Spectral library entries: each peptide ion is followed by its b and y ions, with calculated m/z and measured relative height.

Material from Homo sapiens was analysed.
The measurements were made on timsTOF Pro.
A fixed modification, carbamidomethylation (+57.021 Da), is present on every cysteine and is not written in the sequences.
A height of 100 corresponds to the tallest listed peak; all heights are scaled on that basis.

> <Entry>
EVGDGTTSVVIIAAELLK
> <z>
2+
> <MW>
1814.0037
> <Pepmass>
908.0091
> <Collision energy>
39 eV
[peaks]
1586.900,"9" [y16]
1529.879,"6" [y15]
1442.737,"3" [b15]
1414.852,"13" [y14]
1357.830,"16" [y13]
1313.695,"10" [b14]
1256.782,"16" [y12]
1242.658,"9" [b13]
1171.620,"17" [b12]
1155.735,"37" [y11]
1068.703,"19" [y10]
1058.536,"24" [b11]
969.634,"54" [y9]
945.452,"55" [b10]
870.566,"57" [y8]
846.384,"24" [b9]
757.482,"60" [y7]
747.316,"41" [b8]
660.284,"68" [b7]
644.398,"100" [y6]
573.361,"34" [y5]
559.236,"44" [b6]
502.324,"56" [y4]
458.188,"19" [b5]
401.167,"37" [b4]
373.281,"15" [y3]
286.140,"16" [b3]
260.197,"11" [y2]
229.118,"20" [b2]

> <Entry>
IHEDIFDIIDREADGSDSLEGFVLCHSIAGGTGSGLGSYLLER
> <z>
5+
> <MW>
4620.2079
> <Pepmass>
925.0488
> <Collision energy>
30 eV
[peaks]
1014.961,"69" [b18²⁺]
1007.552,"70" [y9]
841.905,"64" [b14²⁺]
837.446,"50" [y7]
780.425,"55" [y6]
655.341,"100" [y13²⁺]
576.306,"74" [y11²⁺]
547.796,"82" [y10²⁺]
530.330,"52" [y4]

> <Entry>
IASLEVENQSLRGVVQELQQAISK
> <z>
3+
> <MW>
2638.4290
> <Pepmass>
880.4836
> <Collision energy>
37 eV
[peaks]
1184.645,"41" [y21²⁺]
1128.103,"6" [y20²⁺]
1063.582,"100" [y19²⁺]
1047.563,"38" [b19²⁺]
1044.568,"36" [y9]
1014.048,"30" [y18²⁺]
949.526,"55" [y17²⁺]
916.510,"39" [y8]
892.505,"94" [y16²⁺]
856.441,"10" [b8]
828.476,"68" [y15²⁺]
798.441,"29" [b15²⁺]
787.467,"36" [y7]
748.907,"63" [b14²⁺]
742.398,"45" [b7]
699.373,"42" [b13²⁺]
674.383,"52" [y6]
621.856,"67" [y11²⁺]
613.356,"32" [b6]
514.287,"16" [b5]
347.229,"78" [y3]
272.160,"97" [b3]
234.145,"93" [y2]